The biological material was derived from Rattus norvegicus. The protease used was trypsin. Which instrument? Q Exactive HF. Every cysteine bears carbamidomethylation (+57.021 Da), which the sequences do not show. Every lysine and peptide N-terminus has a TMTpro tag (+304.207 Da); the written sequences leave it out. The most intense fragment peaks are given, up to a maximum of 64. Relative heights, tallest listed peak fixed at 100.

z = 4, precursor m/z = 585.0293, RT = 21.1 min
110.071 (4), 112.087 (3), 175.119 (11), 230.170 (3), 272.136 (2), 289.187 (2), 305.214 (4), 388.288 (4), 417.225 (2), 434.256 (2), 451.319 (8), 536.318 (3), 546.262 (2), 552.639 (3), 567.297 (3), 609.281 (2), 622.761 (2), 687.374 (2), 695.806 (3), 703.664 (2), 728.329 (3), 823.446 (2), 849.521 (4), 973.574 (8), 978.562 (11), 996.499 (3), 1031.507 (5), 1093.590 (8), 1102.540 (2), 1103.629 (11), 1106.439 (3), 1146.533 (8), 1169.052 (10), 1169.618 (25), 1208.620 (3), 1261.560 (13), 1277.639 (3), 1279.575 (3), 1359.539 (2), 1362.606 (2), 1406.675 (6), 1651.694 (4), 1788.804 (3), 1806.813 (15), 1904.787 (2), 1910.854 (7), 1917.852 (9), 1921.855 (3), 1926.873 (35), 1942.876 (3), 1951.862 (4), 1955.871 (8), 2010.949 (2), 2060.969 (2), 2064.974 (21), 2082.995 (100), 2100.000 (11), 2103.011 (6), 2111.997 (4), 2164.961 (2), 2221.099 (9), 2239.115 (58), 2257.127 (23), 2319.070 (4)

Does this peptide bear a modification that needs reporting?
Yes. Modification(s): phosphorylation on S6.

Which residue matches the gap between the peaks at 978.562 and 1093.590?
Taking the difference yields 115.028, in agreement with aspartate (D), residue mass 115.027.

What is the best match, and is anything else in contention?
ERNEES(+79.97)DDEQNRK
Chance of being right: 0.99
Other candidates: none

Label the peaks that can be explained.
451.319 (y1); 849.521 (y4); 978.562 (y5); 1093.590 (y6); 1208.620 (y7); 434.256 (b1); 417.225 (b4^2); 622.761 (b7^2); 1359.539 (b8); 1277.639 (y8-H3PO4); 1406.675 (y9-H3PO4); 687.374 (b3-NH3); 1031.507 (b6-H3PO4); 1146.533 (b7-H3PO4); 1261.560 (b8-H3PO4); 695.806 (b9-H3PO4^2); 1788.804 (b12-H3PO4); 1169.052 (p^2); 112.087 (R-NH3 immonium); 305.214 (intact tag)

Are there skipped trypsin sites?
Cleavage was missed after R2 and R12, for a total of 2.

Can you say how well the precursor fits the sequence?
m/z (calc) = 585.0295; error = -0.4 ppm.